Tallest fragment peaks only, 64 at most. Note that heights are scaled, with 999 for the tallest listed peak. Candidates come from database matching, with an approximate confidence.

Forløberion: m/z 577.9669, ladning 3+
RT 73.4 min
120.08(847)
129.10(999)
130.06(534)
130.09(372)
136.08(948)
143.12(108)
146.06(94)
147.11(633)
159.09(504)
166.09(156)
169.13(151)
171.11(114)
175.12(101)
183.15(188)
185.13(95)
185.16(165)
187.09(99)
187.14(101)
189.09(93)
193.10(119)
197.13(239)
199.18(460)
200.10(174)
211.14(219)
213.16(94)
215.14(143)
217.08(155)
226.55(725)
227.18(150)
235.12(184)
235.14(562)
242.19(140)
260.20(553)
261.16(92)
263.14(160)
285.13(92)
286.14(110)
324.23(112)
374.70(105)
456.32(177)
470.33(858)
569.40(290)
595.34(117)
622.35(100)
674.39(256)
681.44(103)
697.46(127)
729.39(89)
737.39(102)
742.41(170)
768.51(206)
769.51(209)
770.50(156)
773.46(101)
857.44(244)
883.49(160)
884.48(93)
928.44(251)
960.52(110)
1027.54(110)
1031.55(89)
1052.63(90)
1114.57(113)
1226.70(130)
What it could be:
- VPHFHSGIDFSTFLK (confidence 0.99)
Elemental formula: C83H118N20O21
Precursor mass error: +0.5 ppm
Backbone bonds with an ion: 8 of 14
Measured neutral mass: 1730.879 Da
Residues whose order the peaks leave open: V1-P2, H3-H5, G7-I8, S11-F13
Explained peaks: {"Imm-F": 120.08, "y1-H2O": 129.10, "y1-NH3": 130.09, "y1": 147.11, "a2": 169.13, "b2": 197.13, "y2-H2O": 242.19, "y2": 260.20, "int(GID)": 286.14, "y5": 595.34, "y6": 742.41, "y7": 857.44, "y9": 1027.54, "y10": 1114.57}

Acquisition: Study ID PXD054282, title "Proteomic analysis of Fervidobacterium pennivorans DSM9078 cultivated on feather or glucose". Organism(s): Fervidobacterium pennivorans DSM 9078. The sample: strain: DSM 9078; genome: CP003260. Proteins were proteolysed with trypsin. The spectra were recorded on Orbitrap Exploris 480.